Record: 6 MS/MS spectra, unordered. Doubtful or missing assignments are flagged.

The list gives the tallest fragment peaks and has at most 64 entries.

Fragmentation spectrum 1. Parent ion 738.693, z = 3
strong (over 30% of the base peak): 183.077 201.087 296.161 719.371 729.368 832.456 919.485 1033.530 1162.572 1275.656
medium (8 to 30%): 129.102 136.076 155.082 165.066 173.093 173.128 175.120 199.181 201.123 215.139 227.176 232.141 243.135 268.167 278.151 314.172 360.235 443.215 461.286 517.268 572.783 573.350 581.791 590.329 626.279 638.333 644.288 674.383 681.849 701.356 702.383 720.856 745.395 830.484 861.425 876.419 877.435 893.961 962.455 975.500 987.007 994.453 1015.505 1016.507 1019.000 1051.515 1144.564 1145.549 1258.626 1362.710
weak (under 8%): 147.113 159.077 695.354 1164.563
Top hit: ILSDM(ox)RSQYEVMAEQNRK (0.75); ILSDMRSQYEVM(ox)AEQNRK (0.10)
Positional isomers that this scan does not fully resolve.
Annotation under the best match: y1 at 147.113 | y6 at 745.395 | y8 at 975.500 | y16++ at 994.453 | b2 at 227.176 | y1-H2O at 129.102 | y16-CH4SO++ at 962.455 | a2 at 199.181 | imm Y at 136.076

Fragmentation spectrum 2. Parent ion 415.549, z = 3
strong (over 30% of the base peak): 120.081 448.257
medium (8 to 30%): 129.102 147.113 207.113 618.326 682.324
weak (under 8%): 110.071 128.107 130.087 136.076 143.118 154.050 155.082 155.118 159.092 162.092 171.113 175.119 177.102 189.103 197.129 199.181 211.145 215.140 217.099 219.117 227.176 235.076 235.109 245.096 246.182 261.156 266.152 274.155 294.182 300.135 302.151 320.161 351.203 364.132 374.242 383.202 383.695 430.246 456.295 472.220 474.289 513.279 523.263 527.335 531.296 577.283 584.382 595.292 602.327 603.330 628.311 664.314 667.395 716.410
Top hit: QQRTNNENIK (0.65); SKLHEM(ox)EGAVK (0.10); anything else (0.25)
The evidence is split between these peptides.
Annotation under the best match: y1 at 147.113 | y3 at 374.242 | b3++ at 207.113 | b5 at 628.311 | y1-H2O at 129.102 | y1-NH3 at 130.087

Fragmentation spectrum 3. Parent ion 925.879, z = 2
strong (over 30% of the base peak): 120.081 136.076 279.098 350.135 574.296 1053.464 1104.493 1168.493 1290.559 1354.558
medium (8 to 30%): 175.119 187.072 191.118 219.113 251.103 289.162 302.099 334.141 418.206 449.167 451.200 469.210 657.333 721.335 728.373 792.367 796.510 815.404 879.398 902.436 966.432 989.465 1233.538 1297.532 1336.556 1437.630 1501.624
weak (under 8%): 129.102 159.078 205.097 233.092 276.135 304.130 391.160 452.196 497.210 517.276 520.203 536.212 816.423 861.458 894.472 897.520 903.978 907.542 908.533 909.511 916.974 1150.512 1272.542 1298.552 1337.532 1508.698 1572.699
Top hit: YDAFGEDSSSAM(ox)GVENR (0.99)
Annotation: y1 at 175.119 | y2 at 289.162 | y3 at 418.206 | y4 at 517.276 | y5 at 574.296 | y6 at 721.335 | y7 at 792.367 | y8 at 879.398 | y9 at 966.432 | y10 at 1053.464 | y11 at 1168.493 | y12 at 1297.532 | y13 at 1354.558 | y14 at 1501.624 | b2 at 279.098 | b3 at 350.135 | y6-CH4SO at 657.333 | y7-CH4SO at 728.373 | y8-CH4SO at 815.404 | y9-CH4SO at 902.436 | y10-CH4SO at 989.465 | y11-CH4SO at 1104.493 | y12-CH4SO at 1233.538 | y13-CH4SO at 1290.559 | y13-H2O at 1336.556 | y13-NH3 at 1337.532 | y14-CH4SO at 1437.630 | b5-H2O at 536.212 | a2 at 251.103 | int. SA at 159.078 | int. DA at 187.072 | int. AF-CO at 191.118 | int. FG at 205.097 | int. AF at 219.113 | int. AFG at 276.135 | int. GED at 302.099 | int. DAF at 334.141 | int. DAFG at 391.160 | int. FGED at 449.167 | imm F at 120.081 | imm Y at 136.076

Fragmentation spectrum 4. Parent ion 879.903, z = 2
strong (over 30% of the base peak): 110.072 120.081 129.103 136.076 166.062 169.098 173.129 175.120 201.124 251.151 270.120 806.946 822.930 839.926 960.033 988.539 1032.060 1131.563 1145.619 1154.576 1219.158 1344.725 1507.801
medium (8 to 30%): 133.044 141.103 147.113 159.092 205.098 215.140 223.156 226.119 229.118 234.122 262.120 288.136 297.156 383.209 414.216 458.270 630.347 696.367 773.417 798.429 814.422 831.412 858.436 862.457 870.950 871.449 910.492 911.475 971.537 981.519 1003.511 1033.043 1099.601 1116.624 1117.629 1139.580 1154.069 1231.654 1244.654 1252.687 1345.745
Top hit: unknown

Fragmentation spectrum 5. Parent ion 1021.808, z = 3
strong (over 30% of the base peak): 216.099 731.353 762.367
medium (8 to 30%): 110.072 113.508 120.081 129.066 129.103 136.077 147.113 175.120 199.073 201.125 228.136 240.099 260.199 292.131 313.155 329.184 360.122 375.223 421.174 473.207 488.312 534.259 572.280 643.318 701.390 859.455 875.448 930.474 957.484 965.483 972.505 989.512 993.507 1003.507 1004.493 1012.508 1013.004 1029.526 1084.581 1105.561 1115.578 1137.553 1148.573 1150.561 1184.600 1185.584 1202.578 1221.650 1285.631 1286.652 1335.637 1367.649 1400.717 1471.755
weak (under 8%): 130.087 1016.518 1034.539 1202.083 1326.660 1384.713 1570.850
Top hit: unknown

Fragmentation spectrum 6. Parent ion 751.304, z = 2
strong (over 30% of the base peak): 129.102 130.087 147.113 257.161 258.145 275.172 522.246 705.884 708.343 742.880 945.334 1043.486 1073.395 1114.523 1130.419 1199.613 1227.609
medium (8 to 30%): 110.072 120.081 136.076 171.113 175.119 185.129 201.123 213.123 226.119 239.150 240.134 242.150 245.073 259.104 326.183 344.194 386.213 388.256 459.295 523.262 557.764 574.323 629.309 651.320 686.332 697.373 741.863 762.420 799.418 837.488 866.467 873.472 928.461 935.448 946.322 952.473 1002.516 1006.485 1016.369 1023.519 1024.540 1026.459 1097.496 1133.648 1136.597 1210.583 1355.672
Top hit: no peptide assigned

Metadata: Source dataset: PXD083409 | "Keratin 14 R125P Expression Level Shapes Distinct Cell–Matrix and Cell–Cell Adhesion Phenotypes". This sample is of Homo sapiens origin. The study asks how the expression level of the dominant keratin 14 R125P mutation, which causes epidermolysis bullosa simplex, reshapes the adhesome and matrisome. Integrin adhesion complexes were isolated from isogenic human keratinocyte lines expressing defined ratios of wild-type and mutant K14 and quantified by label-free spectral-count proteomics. Sample details: material: integrin adhesion complexes from keratinocytes; time: 72 h culture; extract: DTBP-crosslinked integrin adhesion complex isolation, in-gel trypsin digestion. Peptides were generated by digestion with trypsin. The mass spectrometer used for acquisition was Q Exactive HF.